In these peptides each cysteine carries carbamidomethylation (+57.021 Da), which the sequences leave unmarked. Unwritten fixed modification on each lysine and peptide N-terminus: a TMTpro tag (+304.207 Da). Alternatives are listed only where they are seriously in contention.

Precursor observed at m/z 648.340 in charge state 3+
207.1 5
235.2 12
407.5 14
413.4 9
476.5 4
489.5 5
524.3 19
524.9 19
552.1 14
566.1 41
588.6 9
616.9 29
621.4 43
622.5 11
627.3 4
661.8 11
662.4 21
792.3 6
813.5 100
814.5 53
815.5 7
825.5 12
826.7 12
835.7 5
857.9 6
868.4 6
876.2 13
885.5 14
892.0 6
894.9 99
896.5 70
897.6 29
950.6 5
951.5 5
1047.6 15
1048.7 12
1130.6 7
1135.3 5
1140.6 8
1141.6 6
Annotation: 407.5 -> y(7)++, 413.4 -> b(5)++, 524.3 -> y(9)++, 566.1 -> b(8)++, 588.6 -> y(11)++, 621.4 -> b(3)+, 622.5 -> b(3)+ 13C, 661.8 -> y(12)++, 813.5 -> y(7)+, 814.5 -> y(7)+ 13C, 825.5 -> b(5)+, 835.7 -> b(13)++, 868.4 -> a(6)+, 876.2 -> b(14)-H2O++, 896.5 -> b(6)+, 897.6 -> b(6)+ 13C, 950.6 -> y(8)+, 1047.6 -> y(9)+, 1048.7 -> y(9)+ 13C, 1130.6 -> b(8)+
Candidates, best first:
1) NSDFGAPHPQVQSVR | 0.99
Elemental formula: C78[13C]7H132N24[15N]2O26
Calculated monoisotopic mass: 1941.9982 Da
Bonds covered: 7 of 14
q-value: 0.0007
Protein: Beta-crystallin B2 (Crybb2, P62696)
Residues: 174-188
Precursor neutral mass: 1941.998 Da
Order taken from the database: N1-D3, P9-S13, V14-R15

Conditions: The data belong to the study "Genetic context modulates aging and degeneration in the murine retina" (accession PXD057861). The biological source of the sample is Mus musculus. Proteomics part of a multi-omics study of retinal aging across nine genetically diverse mouse strains (C57BL/6J, 129S1/SvImJ, NZO/HlLtJ, WSB/EiJ, CAST/EiJ, PWK/PhJ, NOD/ShiLtJ, A/J, BALB/cJ) at 4, 12 and 18+ months in both sexes. Retinal samples were randomized into TMTpro 16-plex multiplexes with a pooled carrier channel, so each run mixes strains and ages. Experimental condition: material: retina; mixed conditions: nine mouse strains at 4, 12 and 18 months, both sexes, plus pooled carrier channel. Protease used: trypsin. Instrument: Orbitrap Eclipse (fragmentation by CID). Expect fragment mass errors of up to 0.5 m/z.